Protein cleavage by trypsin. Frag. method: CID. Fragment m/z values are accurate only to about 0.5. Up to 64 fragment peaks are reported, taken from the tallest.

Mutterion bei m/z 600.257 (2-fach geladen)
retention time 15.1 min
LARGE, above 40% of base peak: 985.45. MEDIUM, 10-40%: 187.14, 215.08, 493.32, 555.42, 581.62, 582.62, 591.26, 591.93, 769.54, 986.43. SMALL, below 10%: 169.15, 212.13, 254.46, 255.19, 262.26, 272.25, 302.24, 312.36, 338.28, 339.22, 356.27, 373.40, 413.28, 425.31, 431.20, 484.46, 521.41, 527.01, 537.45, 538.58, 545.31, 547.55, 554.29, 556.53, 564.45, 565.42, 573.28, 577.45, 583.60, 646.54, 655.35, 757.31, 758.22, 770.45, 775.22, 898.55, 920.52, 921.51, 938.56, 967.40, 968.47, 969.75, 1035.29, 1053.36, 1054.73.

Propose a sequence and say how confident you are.
DVSENTEYDK (prob. 0.99)

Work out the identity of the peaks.
985.45 is y8 | 591.26 is precursor-18^2+ | 215.08 is b2 | 493.32 is y8^2+ | 187.14 is a2 | 769.54 is y6 | 986.43 is y8 iso1 | 898.55 is y7 | 425.31 is y3 | 655.35 is y5 | 968.47 is y8-17 | 484.46 is y8-18^2+ | 554.29 is y4 | 775.22 is b7 | 967.40 is y8-18 | 262.26 is y2 | 938.56 is b8 | 545.31 is b5 | 1053.36 is b9 | 537.45 is y4-17 | 413.28 is b4-18 | 920.52 is b8-18 | 770.45 is y6 iso1

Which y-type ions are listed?
y2, y3, y4, y5, y6, y7 and y8.

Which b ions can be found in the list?
b2, b5, b7, b8 and b9.